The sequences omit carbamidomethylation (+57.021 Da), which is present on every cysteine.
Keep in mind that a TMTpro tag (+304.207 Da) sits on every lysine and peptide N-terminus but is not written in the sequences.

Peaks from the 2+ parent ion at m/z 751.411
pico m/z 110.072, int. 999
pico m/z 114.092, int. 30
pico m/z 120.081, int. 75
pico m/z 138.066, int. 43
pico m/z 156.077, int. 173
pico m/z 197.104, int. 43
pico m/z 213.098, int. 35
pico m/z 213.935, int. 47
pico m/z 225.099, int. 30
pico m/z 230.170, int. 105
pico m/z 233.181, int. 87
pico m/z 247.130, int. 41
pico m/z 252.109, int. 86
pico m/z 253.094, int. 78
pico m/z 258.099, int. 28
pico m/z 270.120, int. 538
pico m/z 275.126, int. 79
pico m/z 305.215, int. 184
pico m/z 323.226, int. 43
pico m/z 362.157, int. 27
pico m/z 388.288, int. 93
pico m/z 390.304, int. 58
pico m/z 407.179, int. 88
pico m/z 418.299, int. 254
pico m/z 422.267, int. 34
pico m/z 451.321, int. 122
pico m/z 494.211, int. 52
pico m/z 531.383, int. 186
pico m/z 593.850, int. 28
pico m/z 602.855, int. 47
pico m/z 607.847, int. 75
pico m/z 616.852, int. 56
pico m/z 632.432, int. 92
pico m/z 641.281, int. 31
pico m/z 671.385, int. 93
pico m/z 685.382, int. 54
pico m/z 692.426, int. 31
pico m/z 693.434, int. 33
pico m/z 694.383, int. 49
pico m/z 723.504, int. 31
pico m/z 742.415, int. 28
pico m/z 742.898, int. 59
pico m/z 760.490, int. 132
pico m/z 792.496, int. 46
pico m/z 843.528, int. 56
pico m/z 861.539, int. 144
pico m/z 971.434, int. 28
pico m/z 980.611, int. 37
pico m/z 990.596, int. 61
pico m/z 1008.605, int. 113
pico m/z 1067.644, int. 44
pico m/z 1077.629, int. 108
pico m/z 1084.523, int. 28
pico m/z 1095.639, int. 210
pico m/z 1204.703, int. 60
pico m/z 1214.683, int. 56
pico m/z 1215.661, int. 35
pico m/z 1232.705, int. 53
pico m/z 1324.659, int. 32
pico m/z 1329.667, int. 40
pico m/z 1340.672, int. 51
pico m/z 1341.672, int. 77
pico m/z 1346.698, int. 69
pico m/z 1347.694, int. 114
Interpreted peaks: y_2 = 270.120; y_3 = 407.179; y_4 = 494.211; y_5 = 641.281; y_8 = 971.434; y_9 = 1084.523; b_1 = 418.299; b_2 = 531.383; b_3 = 632.432; b_4 = 760.490; b_5 = 861.539; b_6 = 1008.605; b_7 = 1095.639; b_8 = 1232.705; b_8++ = 616.852; b_9++ = 685.382; y_2-H2O = 252.109; y_2-NH3 = 253.094; b_5-H2O = 843.528; b_6-H2O = 990.596; b_7-H2O = 1077.629; b_8-H2O = 1214.683; b_8-NH3 = 1215.661; b_8-H2O++ = 607.847; a_1 = 390.304; a_6 = 980.611; a_7 = 1067.644; a_8 = 1204.703; parent-NH3++ = 742.898; internal SH-CO = 197.104; internal SH = 225.099; internal HH-CO = 247.130; internal HH = 275.126; internal SHH = 362.157; imm(H) = 110.072; imm(F) = 120.081; whole tag = 305.215
Top hit: LITQTFSHHN
Assignment confidence: almost certain, 99%
Competing matches: none close
Modifications: only the fixed ones
Theoretical neutral mass: 1500.8010 Da
Backbone bonds with an ion: 9 of 9
Source protein: Nuclear migration protein nudC (NUDC, Q9Y266)
Location: 54-63
Protein's organism: Homo sapiens
Precursor neutral mass: 1500.807 Da
Termini: one end was not made by the enzyme
Stretches of unproven order: none

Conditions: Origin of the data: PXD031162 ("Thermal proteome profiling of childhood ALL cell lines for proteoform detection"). The sample was sourced from Homo sapiens. Sample details: material: cells; health: childhood B cell precursor acute lymphoblastic leukemia; extract: soluble protein after heat treatment; fraction: 55. Proteins were proteolysed with trypsin. MS instrument: Q Exactive HF | fragmentation: HCD.